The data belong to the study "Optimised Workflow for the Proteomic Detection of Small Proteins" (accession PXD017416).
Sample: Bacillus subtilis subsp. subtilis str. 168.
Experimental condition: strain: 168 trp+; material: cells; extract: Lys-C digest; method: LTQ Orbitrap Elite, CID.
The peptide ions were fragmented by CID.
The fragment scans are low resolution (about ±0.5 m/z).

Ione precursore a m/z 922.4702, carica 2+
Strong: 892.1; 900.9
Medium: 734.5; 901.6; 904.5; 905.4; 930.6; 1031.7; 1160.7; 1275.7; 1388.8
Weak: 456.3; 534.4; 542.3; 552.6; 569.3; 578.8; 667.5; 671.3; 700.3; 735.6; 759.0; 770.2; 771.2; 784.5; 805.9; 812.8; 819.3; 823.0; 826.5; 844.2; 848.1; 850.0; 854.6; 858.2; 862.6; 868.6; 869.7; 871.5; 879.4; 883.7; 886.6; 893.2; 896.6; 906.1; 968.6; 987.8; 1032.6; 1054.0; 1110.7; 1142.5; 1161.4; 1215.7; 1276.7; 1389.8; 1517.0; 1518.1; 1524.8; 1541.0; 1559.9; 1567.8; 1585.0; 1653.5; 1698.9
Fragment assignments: no ion series assigned
Peptide call: unidentified